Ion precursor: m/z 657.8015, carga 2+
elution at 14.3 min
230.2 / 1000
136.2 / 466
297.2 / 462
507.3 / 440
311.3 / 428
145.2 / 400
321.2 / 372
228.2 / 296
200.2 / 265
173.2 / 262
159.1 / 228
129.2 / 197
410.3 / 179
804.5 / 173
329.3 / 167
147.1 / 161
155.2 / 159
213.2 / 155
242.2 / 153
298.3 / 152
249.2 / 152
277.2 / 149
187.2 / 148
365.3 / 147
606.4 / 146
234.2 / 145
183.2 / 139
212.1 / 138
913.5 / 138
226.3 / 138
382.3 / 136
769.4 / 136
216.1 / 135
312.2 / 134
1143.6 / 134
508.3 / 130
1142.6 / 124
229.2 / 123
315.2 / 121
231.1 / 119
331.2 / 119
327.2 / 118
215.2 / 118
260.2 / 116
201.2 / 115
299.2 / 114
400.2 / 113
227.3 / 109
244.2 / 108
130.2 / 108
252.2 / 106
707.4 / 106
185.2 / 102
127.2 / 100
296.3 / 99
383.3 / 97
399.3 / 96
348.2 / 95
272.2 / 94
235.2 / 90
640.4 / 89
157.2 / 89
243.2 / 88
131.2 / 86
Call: ATGGDGSYVWSSK (confidence 0.99)
PTMs: none; Precursor error: -0.3 ppm; Explained intensity: 41%; Bonds covered: 9 of 12; Source protein: Nuclear pore membrane glycoprotein 210 (LOC100577501, A0A7M7GF90); Location: 475-487; Organism: Apis mellifera; Neutral mass: 1313.588 Da
Peaks accounted for: y1-H2O = 129.2; imm(Y) = 136.2; a2 = 145.2; y1 = 147.1; b2-H2O = 155.2; imm(W) = 159.1; b2 = 173.2; b3-H2O = 212.1; b3 = 230.2; y2 = 234.2; y3 = 321.2; y4 = 507.3; y4 iso1 = 508.3; y5 = 606.4; y6 = 769.4; y8 = 913.5; y11 = 1142.6

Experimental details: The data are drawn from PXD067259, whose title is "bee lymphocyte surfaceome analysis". The sample comes from Apis mellifera. Hemolymph hemocytes pelleted, washed with EDTA-DPBS or EDTA-ABC, cell-surface shaving with trypsin 1 h at 37°C, supernatant further digested 16 h, Omix tip cleanup; nano LC (uPAC column) on Orbitrap Exploris 240, 60 min DDA shotgun. The digestion used trypsin. These are HCD spectra acquired on Orbitrap Exploris 240. Fragment m/z values are accurate only to about 0.5.